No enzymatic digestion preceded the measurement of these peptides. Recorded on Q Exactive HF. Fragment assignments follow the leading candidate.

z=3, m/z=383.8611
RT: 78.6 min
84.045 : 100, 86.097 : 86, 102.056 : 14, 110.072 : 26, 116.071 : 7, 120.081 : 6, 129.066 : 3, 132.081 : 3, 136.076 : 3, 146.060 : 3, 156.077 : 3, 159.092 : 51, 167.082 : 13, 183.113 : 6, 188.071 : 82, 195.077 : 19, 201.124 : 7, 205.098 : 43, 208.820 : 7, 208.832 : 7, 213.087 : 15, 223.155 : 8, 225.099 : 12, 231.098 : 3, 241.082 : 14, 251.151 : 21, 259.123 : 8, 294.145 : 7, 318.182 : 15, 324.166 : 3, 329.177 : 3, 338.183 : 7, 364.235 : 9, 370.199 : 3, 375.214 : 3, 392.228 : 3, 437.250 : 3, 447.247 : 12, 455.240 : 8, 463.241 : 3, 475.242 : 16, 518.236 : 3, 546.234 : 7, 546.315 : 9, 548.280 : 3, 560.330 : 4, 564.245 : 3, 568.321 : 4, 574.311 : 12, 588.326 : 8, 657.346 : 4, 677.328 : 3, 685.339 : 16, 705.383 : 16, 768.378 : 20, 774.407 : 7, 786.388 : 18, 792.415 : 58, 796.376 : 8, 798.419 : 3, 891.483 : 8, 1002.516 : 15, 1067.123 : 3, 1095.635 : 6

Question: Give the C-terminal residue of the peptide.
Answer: It is tryptophan (W).

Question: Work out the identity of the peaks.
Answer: 205.098 y1, 318.182 y2, 455.240 y3, 568.321 y4, 705.383 y5, 792.415 y6, 891.483 y7, 774.407 y6-H2O, 1002.516 y8-H2O, 241.082 b2-H2O, 564.245 b5-H2O, 677.328 b6-H2O, 102.056 a1, 231.098 a2, 223.155 int(HL-CO), 225.099 int(SH), 251.151 int(HL), 324.166 int(VSH), 338.183 int(SHL), 364.235 int(LHL), 437.250 int(VSHL), 475.242 int(SHLH), 84.045 E-H2O immonium, 86.097 L/I immonium, 110.072 H immonium, 159.092 W immonium

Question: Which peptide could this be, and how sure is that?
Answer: EEVSHLHLW 99%

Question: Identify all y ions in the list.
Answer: y1, y2, y3, y4, y5, y6 and y7.